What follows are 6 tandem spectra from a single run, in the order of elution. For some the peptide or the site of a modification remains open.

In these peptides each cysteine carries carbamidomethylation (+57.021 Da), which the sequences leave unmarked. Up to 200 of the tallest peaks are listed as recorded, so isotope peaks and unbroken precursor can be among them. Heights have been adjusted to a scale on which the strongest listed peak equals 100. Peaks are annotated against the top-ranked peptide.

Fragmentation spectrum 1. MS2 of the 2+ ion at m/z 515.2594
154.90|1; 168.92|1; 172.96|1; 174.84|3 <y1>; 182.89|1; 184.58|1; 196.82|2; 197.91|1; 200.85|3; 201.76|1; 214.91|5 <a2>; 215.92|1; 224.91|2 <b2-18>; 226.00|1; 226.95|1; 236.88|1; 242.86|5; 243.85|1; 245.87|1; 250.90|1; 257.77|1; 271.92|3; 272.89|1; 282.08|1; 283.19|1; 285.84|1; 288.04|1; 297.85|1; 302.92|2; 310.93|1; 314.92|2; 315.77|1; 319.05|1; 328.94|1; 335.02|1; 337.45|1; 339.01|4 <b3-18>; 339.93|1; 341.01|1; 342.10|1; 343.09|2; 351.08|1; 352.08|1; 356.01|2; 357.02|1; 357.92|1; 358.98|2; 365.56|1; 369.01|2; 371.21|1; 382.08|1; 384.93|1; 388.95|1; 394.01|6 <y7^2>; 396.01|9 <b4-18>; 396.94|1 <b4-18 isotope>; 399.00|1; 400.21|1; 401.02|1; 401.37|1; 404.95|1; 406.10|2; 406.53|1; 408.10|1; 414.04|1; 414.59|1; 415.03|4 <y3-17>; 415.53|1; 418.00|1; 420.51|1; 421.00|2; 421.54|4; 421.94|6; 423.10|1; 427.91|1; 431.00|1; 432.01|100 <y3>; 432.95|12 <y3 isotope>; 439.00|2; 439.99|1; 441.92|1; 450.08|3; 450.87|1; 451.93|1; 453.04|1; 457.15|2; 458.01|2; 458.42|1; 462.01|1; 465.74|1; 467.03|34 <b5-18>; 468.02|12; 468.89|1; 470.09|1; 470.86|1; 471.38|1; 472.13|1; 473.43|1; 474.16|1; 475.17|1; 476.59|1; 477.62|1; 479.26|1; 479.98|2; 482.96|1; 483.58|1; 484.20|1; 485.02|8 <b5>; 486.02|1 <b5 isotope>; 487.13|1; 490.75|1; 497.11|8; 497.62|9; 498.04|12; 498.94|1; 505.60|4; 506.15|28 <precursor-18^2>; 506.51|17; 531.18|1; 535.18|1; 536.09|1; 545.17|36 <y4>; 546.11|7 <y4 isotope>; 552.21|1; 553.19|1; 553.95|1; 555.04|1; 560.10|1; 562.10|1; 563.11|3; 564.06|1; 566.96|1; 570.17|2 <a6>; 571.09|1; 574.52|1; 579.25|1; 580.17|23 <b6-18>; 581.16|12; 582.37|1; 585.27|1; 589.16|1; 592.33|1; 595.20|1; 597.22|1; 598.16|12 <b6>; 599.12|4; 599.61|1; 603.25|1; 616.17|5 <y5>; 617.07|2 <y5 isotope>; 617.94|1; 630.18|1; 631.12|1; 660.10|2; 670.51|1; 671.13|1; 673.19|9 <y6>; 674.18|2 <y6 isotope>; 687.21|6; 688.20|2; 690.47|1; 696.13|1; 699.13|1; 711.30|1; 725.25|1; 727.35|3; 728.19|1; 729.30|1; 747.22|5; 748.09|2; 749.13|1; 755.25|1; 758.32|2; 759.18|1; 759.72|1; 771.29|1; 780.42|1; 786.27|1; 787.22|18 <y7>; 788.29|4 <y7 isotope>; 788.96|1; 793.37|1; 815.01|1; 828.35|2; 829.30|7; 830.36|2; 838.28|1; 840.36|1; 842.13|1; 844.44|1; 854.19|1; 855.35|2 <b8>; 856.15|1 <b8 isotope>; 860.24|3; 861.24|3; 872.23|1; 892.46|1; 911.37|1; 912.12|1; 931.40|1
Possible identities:
- EINGALPCR, probability 0.99

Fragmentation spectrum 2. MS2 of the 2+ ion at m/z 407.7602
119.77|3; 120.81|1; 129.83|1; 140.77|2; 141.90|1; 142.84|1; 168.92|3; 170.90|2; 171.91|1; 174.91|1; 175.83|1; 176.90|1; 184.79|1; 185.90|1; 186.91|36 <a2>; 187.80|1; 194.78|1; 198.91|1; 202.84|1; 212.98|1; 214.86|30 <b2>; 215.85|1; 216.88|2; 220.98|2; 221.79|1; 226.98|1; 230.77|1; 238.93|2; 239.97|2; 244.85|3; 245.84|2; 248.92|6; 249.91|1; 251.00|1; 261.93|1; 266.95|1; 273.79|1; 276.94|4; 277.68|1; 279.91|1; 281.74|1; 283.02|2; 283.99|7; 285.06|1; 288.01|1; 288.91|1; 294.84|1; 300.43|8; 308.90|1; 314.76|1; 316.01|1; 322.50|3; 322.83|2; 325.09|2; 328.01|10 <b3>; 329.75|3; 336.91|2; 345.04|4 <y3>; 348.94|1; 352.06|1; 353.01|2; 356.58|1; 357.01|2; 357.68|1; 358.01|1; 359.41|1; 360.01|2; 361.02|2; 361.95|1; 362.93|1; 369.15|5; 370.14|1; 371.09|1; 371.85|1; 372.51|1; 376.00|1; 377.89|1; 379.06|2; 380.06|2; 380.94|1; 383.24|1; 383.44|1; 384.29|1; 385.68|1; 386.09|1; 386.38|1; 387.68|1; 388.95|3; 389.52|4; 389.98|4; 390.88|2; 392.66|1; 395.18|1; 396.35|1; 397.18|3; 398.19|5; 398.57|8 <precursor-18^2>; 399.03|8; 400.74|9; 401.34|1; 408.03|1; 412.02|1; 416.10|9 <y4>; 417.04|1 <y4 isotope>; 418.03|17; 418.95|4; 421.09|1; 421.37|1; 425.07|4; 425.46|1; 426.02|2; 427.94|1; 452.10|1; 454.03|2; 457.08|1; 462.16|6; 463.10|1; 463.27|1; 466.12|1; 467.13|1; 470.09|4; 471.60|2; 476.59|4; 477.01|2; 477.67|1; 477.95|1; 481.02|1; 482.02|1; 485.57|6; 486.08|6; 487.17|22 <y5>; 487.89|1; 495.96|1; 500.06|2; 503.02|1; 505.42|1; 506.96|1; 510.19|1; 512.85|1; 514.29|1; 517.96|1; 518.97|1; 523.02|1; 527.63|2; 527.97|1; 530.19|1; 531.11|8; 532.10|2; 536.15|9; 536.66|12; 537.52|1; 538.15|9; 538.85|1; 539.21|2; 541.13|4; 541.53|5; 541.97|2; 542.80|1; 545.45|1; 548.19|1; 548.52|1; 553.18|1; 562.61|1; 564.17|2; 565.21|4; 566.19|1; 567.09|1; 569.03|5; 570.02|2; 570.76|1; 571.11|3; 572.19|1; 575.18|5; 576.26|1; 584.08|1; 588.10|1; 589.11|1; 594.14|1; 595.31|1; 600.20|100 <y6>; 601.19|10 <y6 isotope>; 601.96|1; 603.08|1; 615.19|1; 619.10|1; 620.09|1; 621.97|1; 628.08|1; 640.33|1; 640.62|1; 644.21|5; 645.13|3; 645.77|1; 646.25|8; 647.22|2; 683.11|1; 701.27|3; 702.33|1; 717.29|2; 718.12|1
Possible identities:
- TIIAAVAR, probability 0.50
- TLLAAVAR, probability 0.50
The I/L forms fit the peaks equally well.

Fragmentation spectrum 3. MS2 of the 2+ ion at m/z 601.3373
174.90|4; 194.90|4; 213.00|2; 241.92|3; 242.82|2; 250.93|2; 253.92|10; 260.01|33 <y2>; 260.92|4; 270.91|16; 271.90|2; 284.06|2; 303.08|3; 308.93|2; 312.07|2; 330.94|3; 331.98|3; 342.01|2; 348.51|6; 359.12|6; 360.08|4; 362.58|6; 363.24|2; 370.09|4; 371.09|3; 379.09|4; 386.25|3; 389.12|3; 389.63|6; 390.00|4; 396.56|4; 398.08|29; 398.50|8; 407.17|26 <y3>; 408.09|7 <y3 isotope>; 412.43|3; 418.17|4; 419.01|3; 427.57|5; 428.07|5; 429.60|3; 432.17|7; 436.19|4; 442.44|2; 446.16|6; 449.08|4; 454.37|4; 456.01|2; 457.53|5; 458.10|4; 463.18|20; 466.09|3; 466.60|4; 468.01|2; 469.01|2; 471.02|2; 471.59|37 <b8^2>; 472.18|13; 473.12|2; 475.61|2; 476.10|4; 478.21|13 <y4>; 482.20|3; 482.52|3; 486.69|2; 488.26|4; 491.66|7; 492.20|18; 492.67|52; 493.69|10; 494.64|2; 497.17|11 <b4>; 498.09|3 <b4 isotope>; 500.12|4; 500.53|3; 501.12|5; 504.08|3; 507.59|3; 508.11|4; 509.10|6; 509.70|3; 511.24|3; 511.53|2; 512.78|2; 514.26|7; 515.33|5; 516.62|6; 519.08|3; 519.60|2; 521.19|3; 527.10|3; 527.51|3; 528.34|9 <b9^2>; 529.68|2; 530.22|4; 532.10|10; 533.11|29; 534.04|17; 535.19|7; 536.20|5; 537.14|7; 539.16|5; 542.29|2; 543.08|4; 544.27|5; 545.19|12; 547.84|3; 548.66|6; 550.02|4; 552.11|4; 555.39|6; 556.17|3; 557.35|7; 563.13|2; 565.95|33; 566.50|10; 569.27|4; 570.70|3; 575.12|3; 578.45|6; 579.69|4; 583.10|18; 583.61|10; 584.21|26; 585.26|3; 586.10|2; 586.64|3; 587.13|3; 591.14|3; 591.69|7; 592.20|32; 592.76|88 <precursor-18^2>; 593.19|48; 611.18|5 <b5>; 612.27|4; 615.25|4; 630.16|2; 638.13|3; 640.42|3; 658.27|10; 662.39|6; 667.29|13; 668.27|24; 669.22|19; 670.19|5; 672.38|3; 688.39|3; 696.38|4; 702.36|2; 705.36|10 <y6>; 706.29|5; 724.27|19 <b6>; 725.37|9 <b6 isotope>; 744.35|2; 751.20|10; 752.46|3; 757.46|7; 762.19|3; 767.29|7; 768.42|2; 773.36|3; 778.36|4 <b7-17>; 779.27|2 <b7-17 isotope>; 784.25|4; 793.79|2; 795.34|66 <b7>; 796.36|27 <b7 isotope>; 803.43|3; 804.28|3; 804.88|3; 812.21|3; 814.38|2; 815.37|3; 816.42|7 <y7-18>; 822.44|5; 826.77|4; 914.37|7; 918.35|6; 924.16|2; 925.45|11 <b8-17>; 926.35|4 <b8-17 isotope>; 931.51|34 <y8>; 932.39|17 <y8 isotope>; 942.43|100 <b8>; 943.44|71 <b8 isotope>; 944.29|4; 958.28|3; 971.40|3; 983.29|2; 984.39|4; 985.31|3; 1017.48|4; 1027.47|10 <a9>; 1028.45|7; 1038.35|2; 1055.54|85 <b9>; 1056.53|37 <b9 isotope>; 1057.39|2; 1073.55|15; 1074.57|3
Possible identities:
- NRPENLAFLK, probability 0.99

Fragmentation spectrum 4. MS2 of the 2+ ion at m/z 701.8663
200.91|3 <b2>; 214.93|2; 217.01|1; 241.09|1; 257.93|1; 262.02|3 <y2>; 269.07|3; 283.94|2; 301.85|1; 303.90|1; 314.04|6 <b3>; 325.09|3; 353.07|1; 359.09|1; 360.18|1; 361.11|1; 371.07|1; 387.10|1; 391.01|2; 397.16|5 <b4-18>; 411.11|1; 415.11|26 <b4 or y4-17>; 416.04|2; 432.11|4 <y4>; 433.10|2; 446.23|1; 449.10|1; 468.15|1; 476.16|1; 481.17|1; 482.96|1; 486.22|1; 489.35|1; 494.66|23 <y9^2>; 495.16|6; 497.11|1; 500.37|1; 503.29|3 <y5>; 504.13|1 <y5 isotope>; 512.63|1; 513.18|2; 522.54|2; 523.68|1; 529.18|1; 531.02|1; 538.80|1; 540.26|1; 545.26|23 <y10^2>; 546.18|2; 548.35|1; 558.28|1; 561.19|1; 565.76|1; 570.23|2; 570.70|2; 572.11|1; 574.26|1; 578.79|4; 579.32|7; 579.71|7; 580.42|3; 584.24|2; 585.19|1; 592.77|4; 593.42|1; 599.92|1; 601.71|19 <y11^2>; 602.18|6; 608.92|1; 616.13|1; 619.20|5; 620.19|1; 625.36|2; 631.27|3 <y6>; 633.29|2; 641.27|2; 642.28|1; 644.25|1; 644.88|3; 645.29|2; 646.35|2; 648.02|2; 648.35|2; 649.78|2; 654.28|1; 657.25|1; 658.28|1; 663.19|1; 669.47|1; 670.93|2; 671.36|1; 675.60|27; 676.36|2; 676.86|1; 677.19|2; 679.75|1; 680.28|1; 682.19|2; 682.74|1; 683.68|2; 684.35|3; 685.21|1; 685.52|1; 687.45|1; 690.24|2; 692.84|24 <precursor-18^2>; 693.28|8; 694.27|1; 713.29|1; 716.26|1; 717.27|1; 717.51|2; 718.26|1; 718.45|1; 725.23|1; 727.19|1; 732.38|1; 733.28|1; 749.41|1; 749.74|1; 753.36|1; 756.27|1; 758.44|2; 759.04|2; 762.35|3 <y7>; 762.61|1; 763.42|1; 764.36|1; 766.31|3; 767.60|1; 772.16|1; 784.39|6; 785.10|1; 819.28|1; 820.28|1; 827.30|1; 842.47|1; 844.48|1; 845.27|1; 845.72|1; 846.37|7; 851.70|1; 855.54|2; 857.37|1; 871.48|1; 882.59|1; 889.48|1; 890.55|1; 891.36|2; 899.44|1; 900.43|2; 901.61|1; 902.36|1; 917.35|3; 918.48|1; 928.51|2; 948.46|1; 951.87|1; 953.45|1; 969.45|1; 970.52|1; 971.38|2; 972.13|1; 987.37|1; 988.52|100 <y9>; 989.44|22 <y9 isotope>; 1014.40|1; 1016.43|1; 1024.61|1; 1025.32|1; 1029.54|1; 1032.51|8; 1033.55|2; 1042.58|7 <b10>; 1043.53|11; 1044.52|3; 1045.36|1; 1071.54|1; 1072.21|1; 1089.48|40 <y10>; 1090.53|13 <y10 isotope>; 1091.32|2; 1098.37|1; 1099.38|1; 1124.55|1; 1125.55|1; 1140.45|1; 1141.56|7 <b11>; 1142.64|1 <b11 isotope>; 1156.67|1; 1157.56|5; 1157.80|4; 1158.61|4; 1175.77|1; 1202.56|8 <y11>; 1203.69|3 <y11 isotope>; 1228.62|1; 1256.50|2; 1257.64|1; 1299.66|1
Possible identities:
- SLITPEMQAAVDK, probability 0.99

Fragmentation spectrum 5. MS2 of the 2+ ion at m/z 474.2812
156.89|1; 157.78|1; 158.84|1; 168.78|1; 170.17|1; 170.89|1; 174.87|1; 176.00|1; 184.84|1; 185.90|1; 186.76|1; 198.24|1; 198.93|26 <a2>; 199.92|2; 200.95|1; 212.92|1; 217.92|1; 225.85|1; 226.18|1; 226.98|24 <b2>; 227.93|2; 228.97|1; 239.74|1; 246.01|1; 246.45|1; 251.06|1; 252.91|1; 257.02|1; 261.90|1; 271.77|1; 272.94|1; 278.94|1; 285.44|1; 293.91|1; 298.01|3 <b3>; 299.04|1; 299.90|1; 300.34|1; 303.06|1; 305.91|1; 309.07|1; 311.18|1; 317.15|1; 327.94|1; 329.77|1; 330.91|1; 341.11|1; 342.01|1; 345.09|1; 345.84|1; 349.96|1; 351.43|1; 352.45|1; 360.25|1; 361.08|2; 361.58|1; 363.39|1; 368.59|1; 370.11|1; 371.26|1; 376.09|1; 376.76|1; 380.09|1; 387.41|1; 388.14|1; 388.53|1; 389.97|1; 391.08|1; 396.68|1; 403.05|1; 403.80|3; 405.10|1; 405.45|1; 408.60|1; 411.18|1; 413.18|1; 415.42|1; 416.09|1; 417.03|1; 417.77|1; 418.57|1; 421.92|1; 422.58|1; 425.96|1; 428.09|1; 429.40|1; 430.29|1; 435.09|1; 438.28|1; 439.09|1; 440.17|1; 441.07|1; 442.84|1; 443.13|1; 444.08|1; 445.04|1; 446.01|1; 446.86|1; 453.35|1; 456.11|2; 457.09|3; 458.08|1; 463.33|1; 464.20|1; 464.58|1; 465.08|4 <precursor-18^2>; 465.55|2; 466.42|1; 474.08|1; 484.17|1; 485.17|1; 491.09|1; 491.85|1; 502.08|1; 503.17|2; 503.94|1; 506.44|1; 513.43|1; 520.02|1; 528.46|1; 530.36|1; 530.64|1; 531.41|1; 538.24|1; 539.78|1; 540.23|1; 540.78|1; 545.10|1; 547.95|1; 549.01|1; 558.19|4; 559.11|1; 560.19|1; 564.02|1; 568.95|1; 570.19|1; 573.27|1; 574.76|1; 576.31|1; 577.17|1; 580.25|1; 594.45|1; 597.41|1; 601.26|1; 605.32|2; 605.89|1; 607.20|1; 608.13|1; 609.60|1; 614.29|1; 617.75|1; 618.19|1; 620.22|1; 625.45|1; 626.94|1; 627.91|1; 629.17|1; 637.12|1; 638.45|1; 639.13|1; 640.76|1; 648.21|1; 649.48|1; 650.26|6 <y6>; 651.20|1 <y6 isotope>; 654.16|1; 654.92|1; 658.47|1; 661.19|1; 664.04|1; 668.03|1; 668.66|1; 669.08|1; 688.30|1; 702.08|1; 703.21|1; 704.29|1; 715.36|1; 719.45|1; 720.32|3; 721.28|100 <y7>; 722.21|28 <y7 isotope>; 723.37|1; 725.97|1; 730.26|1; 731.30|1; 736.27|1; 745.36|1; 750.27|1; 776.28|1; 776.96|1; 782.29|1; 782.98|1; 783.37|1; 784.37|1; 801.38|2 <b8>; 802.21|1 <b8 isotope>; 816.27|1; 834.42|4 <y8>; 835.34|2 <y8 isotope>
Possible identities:
- LLAFDAVAK, probability 0.99

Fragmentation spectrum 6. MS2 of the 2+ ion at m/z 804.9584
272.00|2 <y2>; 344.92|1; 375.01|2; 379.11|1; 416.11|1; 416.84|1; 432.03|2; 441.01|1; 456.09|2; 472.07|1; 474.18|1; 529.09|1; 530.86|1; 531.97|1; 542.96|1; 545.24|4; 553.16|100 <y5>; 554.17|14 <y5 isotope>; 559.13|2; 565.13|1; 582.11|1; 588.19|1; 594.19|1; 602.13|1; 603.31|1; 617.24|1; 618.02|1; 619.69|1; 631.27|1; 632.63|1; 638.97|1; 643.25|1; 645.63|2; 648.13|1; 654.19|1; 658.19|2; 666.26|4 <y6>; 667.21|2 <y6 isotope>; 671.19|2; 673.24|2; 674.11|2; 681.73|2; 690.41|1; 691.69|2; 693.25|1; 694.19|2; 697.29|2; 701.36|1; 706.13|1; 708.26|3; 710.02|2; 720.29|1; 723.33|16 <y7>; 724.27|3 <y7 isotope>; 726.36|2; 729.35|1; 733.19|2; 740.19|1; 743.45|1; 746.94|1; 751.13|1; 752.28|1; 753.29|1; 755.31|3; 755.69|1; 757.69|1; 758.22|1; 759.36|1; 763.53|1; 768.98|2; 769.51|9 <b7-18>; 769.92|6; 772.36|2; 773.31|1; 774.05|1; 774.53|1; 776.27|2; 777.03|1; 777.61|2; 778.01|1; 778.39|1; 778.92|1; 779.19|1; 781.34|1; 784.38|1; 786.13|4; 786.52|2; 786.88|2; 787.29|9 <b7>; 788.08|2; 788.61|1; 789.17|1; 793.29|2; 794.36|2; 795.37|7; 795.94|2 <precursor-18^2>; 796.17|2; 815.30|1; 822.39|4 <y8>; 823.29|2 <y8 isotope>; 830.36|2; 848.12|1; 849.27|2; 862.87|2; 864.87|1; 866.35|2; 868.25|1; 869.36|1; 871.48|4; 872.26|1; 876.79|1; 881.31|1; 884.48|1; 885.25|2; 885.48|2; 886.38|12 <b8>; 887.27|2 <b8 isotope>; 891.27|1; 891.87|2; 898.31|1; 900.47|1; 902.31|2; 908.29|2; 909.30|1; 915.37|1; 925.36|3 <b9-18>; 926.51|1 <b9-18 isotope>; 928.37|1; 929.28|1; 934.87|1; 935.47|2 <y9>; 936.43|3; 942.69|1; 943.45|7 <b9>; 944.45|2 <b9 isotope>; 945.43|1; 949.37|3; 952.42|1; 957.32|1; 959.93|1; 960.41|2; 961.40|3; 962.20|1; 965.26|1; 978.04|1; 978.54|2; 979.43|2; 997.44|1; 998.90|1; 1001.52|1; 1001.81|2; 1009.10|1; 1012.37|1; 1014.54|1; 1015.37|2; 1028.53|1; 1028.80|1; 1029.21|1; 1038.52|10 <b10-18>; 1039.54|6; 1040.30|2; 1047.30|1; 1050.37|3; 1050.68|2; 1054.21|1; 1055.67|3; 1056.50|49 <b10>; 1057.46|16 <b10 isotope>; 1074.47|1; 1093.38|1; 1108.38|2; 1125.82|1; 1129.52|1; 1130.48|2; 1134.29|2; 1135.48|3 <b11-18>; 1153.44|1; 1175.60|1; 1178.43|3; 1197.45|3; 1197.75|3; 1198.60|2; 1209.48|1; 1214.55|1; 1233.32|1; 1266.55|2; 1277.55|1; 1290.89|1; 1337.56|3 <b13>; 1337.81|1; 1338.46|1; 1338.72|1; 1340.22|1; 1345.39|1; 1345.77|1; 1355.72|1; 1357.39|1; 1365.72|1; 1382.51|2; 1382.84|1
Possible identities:
- LLGQFDLVGLPPSPR, probability 0.99

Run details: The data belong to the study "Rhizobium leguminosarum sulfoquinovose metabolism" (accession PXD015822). Taxonomy: Rhizobium cf. leguminosarum. Experimental condition: material: whole cell lysate; treatment: sulfoquinovose. The enzyme used for digestion was trypsin. Instrument used: LTQ Orbitrap Elite. Fragmentation used: CID. Low-resolution MS/MS; allow 0.5 m/z on fragment masses.